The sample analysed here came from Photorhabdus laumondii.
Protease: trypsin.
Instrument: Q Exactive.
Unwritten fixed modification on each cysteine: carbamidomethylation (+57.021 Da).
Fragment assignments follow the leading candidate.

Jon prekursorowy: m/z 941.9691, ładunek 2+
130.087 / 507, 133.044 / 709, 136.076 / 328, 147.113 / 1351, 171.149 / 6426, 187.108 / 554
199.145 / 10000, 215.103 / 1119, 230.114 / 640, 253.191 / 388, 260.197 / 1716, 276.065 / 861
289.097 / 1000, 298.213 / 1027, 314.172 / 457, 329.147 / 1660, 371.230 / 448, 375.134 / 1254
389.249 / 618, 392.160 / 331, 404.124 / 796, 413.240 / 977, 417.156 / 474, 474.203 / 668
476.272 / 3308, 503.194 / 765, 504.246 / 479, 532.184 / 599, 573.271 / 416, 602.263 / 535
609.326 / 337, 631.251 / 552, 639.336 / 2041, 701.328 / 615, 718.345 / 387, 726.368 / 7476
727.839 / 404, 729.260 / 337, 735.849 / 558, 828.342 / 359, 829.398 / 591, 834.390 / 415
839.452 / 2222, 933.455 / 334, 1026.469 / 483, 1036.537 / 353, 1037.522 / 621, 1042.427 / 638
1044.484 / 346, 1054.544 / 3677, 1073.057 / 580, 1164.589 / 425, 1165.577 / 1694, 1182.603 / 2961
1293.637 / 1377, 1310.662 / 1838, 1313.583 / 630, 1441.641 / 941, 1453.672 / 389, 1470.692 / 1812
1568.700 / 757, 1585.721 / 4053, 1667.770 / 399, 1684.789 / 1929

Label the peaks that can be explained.
147.113 y1 +K; 260.197 y2 +L; 476.272 y4 +SE; 639.336 y5 +Y; 726.368 y6 +S; 839.452 y7 +I; 1054.544 y9 +NT; 1182.603 y10 +Q; 1310.662 y11 +Q; 1470.692 y12 +C; 735.849 y12++; 1585.721 y13 +D; 1684.789 y14 +V; 199.145 b2 +VV; 298.213 b3 +V; 413.240 b4 +D; 573.271 b5 +C; 701.328 b6 +Q; 1044.484 b9 +QNT; 130.087 y1-NH3; 371.230 y3-H2O; 1036.537 y9-H2O; 1037.522 y9-NH3; 1164.589 y10-H2O; 1165.577 y10-NH3; 1293.637 y11-NH3; 1453.672 y12-NH3; 1568.700 y13-NH3; 1667.770 y14-NH3; 834.390 y14-NH3++; 1026.469 b9-H2O; 171.149 a2; 933.455 precursor-NH3++; 276.065 int. DC; 289.097 int. CQ; 314.172 int. VVD; 375.134 int. VDC; 404.124 int. DCQ; 417.156 int. CQQ; 474.203 int. VVDC; 503.194 int. VDCQ; 532.184 int. DCQQ; 133.044 imm. C(cam); 136.076 imm. Y

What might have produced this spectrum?
VVVDCQQNTISYSELK (0.99)
Another precursor seems to contribute: DVNIGAGTITCNYDGANK (2+, m/z 941.93): 215.103 b2; 329.147 b3; 504.246 y5; 1042.427 y9; 1313.583 y12; 1441.641 y14